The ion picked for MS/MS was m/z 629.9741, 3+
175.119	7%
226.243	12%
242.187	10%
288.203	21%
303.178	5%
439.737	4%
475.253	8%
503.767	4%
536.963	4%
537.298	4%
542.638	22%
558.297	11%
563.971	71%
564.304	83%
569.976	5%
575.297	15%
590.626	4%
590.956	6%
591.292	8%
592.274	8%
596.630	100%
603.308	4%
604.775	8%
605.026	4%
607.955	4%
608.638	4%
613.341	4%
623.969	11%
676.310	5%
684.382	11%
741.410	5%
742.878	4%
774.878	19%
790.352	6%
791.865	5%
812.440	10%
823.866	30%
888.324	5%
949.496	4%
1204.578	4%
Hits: {"IKTDKPFGINGS(ph)M(ox)DLR": 0.90}
Formula: C78H131N22O28PS; Matched intensity: 23%; Bond coverage: 4 of 15; Measured neutral mass: 1886.900 Da; Order not shown by the fragments: I1-K2, T3-I9, N10-D14
Identified fragments:
- y14^2, 823.866
- y2, 288.203
- y14-H3PO4^2, 774.878
- prec-H2O^3, 623.969
- b2, 242.187
- y1, 175.119
- y7-H3PO4, 790.352
- y6-H3PO4, 676.310
- y7, 888.324
- y14-CH4SO^2, 791.865
- prec-CH4SO^3, 608.638
- y11-H3PO4, 1204.578

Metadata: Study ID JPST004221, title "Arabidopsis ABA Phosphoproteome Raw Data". The sample comes from Arabidopsis thaliana. Sample conditions: strain: Col-0; genotype: wild type; material: shoot; treatment: abscisic acid (ABA); dose: 50 µM; time: 90 min; extract: phosphopeptide enrichment (HAMMOC). Proteolytic enzyme: trypsin. Precursors were fragmented using HCD; instrument: Q Exactive.